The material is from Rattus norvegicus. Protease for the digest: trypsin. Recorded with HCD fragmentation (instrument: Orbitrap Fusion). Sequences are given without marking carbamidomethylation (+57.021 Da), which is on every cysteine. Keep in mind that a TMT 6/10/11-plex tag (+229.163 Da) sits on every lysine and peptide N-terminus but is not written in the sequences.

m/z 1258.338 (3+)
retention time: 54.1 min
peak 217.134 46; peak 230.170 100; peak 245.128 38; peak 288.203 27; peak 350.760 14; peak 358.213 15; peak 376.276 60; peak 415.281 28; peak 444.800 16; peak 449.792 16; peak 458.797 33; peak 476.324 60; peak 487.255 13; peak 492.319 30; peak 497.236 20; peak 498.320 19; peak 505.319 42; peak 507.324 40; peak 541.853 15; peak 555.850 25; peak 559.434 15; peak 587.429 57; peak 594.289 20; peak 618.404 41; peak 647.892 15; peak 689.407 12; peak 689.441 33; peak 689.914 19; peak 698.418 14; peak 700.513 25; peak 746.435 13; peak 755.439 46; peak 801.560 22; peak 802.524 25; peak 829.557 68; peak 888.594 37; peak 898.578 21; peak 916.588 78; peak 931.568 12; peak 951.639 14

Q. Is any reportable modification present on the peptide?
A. Negative.

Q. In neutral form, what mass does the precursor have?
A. That works out to 3771.992 Da: (m/z − 1.00728) × 3.

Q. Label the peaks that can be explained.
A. {"y1": 376.276, "y2": 505.319, "y3": 618.404, "y4": 689.441, "y5": 802.524, "y6": 931.568, "b1": 587.429, "b2": 700.513, "b2++": 350.760, "b3": 829.557, "b3++": 415.281, "b4": 916.588, "b4++": 458.797, "b5++": 507.324, "b6++": 555.850, "b8++": 647.892, "b9++": 698.418, "b10++": 755.439, "b4-H2O": 898.578, "b4-H2O++": 449.792, "b5-H2O++": 498.320, "b9-H2O++": 689.407, "b10-H2O++": 746.435, "a1": 559.434, "a3": 801.560, "a4": 888.594, "internal PF-CO": 217.134, "internal PF": 245.128, "internal PFL": 358.213, "internal PFLE": 487.255, "internal PPSTN": 497.236, "internal PPPSTN": 594.289, "tag ion": 230.170, "b9-H2O++ 13C": 689.914}

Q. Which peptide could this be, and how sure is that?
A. KLESPPPSTNPFLEDETAAETEELALEK
Confidence in the match: 99%

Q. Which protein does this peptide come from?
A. Vacuolar protein sorting-associated protein 53 homolog (Vps53, A6HGU5), residues 374 to 401.